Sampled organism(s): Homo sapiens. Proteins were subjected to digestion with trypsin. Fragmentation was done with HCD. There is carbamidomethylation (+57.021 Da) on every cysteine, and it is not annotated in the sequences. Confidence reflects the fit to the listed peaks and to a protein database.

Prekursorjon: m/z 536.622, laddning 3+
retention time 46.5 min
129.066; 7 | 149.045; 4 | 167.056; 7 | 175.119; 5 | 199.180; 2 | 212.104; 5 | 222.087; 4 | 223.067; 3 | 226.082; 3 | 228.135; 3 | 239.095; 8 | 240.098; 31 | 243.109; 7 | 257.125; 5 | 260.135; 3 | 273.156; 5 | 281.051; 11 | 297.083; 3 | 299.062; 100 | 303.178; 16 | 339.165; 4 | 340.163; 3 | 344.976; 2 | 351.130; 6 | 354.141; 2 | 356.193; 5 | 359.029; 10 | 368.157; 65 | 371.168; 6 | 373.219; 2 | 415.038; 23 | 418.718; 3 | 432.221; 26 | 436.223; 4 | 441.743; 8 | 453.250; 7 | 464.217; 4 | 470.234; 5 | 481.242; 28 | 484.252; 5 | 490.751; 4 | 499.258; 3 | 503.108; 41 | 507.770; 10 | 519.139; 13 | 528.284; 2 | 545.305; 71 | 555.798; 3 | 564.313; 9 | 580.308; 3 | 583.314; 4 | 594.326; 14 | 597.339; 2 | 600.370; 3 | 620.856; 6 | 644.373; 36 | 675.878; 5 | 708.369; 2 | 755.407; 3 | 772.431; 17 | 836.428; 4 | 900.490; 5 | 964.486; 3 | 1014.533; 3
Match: (pyro)-QQQLLNQQVLEQR, 0.99
Modified residues: cyclisation to pyroglutamate on the N-terminus
Share of listed intensity explained: 61%
Source protein: Regulatory factor X-associated protein (RFXAP, O00287)
Position in protein: 251-263
Species: Homo sapiens
Observed mass: 1606.844 Da
Stretches of unproven order: Q1-Q2
Peak assignments:
y1+: 175.119
y2+: 303.178
y3+: 432.221
y4+: 545.305
y4++: 273.156
y5+: 644.373
y6+: 772.431
y7+: 900.490
y8+: 1014.533
y8++: 507.770
y9++: 564.313
y10++: 620.856
b2+: 240.098
b3+: 368.157
b4+: 481.242
b5+: 594.326
b6+: 708.369
b7+: 836.428
b8+: 964.486
y6-NH3+: 755.407
y7-H2O++: 441.743
y8-NH3++: 499.258
y9-NH3++: 555.798
y11-H2O++: 675.878
b2-H2O+: 222.087
b3-NH3+: 351.130
b4-NH3+: 464.217
a2+: 212.104
a3+: 340.163
internal LN: 228.135
internal NQ: 243.109
internal QQ: 257.125
internal LNQ: 356.193
internal NQQ: 371.168
internal NQQV: 470.234
internal LNQQ: 484.252